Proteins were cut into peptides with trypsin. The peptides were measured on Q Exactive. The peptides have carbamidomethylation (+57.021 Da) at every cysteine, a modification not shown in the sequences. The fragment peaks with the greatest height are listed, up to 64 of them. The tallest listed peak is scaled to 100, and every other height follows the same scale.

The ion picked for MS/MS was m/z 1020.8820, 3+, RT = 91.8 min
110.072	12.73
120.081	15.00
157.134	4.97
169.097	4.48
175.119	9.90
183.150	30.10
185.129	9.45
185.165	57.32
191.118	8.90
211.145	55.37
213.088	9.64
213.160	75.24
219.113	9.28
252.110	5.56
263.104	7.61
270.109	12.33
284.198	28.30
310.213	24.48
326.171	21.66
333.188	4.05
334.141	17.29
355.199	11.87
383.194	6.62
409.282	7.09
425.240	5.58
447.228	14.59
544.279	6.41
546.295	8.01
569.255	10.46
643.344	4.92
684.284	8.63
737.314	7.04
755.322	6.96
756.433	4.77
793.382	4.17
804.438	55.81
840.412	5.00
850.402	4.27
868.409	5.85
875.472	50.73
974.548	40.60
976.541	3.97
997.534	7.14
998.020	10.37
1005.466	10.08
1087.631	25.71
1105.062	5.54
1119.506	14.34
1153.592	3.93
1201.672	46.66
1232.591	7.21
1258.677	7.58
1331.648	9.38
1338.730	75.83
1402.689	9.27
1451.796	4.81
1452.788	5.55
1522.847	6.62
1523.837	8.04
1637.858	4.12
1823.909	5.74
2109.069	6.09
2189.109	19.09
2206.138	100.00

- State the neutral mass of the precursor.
  3059.624 Da [(m/z − 1.00728) × 3].

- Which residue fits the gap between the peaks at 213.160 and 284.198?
  The interval measures 71.038 and matches alanine (A), residue mass 71.037.

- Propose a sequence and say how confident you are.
  VLAFDPLVPDGIGEDAIHNIVAPFINSAR (0.99)

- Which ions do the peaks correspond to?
  110.072 -> immonium H, 120.081 -> immonium F, 157.134 -> int. LA-CO, 169.097 -> int. AP, 175.119 -> y1, 183.150 -> int. PL-CO, 185.129 -> int. LA, 185.165 -> a2, 191.118 -> int. AF-CO, 211.145 -> int. PL, 213.088 -> int. DP, 213.160 -> b2, 219.113 -> int. AF, 252.110 -> int. HN, 263.104 -> int. FD, 270.109 -> int. PDG, 284.198 -> b3, 310.213 -> int. PLV, 326.171 -> int. DPL, 333.188 -> y3, 334.141 -> int. AFD, 383.194 -> int. PDGI, 425.240 -> int. DPLV, 447.228 -> y4, 546.295 -> b5, 569.255 -> int. PDGIGE, 643.344 -> b6, 756.433 -> b7, 804.438 -> y7, 875.472 -> y8, 974.548 -> y9, 997.534 -> y19++, 1087.631 -> y10, 1201.672 -> y11, 1338.730 -> y12, 1451.796 -> y13, 1452.788 -> y13 isotope, 1522.847 -> y14, 1637.858 -> y15, 1823.909 -> y17, 2109.069 -> y20, 2189.109 -> y21-NH3, 2206.138 -> y21

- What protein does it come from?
  Dipeptidase (HMPREF9195_01926, A0AA87NL07, Treponema medium), residues 113 to 141.

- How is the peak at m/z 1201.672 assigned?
  That's y11 at m/z 1201.672, in other words the last 11 residues (NIVAPFINSAR), charge 1+.

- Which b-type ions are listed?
  b2, b3, b5, b6 and b7.

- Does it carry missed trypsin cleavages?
  Zero.